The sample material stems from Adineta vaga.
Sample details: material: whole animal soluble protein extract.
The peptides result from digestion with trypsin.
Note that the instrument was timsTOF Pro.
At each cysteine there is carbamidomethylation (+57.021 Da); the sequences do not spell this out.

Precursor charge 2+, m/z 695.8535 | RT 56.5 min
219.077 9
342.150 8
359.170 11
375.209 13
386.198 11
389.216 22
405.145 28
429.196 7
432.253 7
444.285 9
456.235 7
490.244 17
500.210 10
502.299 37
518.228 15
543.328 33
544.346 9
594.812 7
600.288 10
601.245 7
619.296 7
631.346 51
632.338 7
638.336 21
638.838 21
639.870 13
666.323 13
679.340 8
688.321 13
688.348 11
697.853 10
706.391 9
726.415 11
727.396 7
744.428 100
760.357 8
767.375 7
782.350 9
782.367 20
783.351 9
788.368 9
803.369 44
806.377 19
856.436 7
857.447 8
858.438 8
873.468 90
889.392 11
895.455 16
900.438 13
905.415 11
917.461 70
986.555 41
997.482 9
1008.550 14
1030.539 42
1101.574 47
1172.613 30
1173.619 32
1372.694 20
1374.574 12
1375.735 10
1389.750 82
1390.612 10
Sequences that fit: {"SMADLEIEINQK": "50%", "SMADLEIELNQK": "50%"}
These differ only by I and L, which have the same mass.
Neutral mass: 1389.692 Da
Peak assignments for the leading candidate: 744.428 -> y6, 873.468 -> y7, 631.346 -> y5, 1101.574 -> y9, 986.555 -> y8, 502.299 -> y4, 1173.619 -> y10 isotope, 1172.613 -> y10, 405.145 -> b4, 389.216 -> y3, 518.228 -> b5, 726.415 -> y6-H2O, 889.392 -> b8, 500.210 -> b5-H2O, 219.077 -> b2, 760.357 -> b7, 429.196 -> int. ADLE, 727.396 -> y6-NH3, 856.436 -> y7-NH3